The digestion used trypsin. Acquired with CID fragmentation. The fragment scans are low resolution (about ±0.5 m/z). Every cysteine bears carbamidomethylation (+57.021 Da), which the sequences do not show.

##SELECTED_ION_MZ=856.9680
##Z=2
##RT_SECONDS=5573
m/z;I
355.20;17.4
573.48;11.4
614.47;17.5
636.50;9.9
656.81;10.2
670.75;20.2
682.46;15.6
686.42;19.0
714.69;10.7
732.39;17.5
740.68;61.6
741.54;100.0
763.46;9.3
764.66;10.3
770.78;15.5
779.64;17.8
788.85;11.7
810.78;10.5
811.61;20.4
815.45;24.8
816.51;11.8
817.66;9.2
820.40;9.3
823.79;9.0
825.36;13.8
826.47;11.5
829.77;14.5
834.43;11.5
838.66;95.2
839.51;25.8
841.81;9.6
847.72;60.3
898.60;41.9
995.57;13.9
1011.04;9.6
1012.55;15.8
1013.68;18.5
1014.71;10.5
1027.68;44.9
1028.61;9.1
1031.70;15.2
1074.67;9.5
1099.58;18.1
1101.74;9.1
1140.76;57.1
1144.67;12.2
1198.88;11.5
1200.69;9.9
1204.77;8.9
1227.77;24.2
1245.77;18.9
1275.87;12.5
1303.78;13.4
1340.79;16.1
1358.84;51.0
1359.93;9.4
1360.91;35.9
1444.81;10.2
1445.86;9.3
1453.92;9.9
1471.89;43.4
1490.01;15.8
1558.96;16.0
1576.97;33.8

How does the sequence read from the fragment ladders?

The precursor is at m/z 856.9680, its charge is 2+, and its neutral mass is 1711.921 Da.

Starting from water plus a proton (19.018), the y series reads from the C-terminus:
y(n) 355.20: +336.18 = a stretch of undetermined residues
y(n) 682.46: +327.26 = a stretch of undetermined residues
y(n) 811.61: +129.15 = E
y(n) 898.60: +86.99 = S
y(n) 1027.68: +129.08 = E
y(n) 1140.76: +113.08 = L/I
y(n) 1303.78: +163.02 = Y
y(n) 1360.91: +57.13 = G
y(n) 1490.01: +129.10 = E
y(n) 1576.97: +86.96 = S
Taking the last y ion from MH+ leaves 135.96 = a stretch of undetermined residues

b series, read from the N-terminus, beginning at a proton (1.007):
b(n) 573.48: +572.47 = a stretch of undetermined residues
b(n) 686.42: +112.94 = L/I
b(n) 815.45: +129.03 = E
b(n) 1031.70: +216.25 = a gap that could be D + T, or E + S
b(n) 1144.67: +112.97 = L/I
b(n) 1245.77: +101.10 = T
b(n) 1358.84: +113.07 = L/I
b(n) 1471.89: +113.05 = L/I
b(n) 1558.96: +87.07 = S
Remainder from the last b ion to MH+ minus water: 135.96 = a stretch of undetermined residues

Putting the steps together: [135.96 Da]SEGYLESELTLLS[135.96 Da]. This is not a full sequence. I and L are not distinguished.

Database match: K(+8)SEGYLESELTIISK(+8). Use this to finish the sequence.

Gap 135.96 -> K(+8) (136.109)
Gap 135.96 -> K(+8) (136.109)
Its calculated mass is 1711.921 Da, and the precursor gives 1711.921.

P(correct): 0.99
Ion assignments: 847.72 [precursor-18^2+], 1140.76 [y10], 1358.84 [b12], 1027.68 [y9], 1471.89 [b13], 898.60 [y8], 1360.91 [y12], 1576.97 [y14], 815.45 [b7], 1227.77 [b11-18], 811.61 [y7], 686.42 [b6], 1245.77 [b11], 355.20 [y3], 1340.79 [b12-18], 1558.96 [b14], 1490.01 [y13], 682.46 [y6], 1031.70 [b9], 1303.78 [y11], 1144.67 [b10], 816.51 [b7 M+1], 573.48 [b5], 1453.92 [b13-18], 1359.93 [b12 M+1], 1028.61 [y9 M+1]